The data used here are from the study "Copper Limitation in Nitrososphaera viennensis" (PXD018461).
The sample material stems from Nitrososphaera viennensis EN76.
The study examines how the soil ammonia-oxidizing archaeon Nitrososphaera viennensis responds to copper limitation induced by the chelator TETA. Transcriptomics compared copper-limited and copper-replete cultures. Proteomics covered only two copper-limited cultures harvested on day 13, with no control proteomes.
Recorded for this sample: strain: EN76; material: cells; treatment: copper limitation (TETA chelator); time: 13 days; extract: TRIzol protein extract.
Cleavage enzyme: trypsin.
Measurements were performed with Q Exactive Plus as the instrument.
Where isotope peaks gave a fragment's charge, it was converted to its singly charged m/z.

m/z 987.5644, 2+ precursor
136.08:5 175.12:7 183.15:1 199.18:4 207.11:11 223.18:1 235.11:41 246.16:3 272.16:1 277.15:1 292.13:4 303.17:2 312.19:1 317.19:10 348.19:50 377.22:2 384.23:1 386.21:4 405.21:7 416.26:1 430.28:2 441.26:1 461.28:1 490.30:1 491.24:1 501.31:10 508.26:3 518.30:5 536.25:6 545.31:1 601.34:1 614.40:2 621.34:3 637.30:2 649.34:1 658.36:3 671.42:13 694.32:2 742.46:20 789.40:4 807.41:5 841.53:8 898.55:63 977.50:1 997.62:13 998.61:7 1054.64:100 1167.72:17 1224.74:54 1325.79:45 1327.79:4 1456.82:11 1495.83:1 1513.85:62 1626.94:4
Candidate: AYLIGMTGIGVGVAGIAIAAR
Probability: 0.99
Mods: none
Taxon: Nitrososphaera viennensis
Measured neutral mass: 1973.114 Da
Residues whose order the peaks leave open: A1-Y2
What each peak is:
136.08 → Y immonium
175.12 → y1
207.11 → a2
235.11 → b2
246.16 → y2
272.16 → internal TGI
277.15 → internal YL
317.19 → y3
348.19 → b3
430.28 → y4
461.28 → b4
490.30 → a5
501.31 → y5
518.30 → b5
614.40 → y6
621.34 → a6
649.34 → b6
671.42 → y7
742.46 → y8
789.40 → b8-H2O
807.41 → b8
841.53 → y9
898.55 → y10
997.62 → y11
1054.64 → y12
1167.72 → y13
1224.74 → y14
1325.79 → y15
1456.82 → y16
1513.85 → y17
1626.94 → y18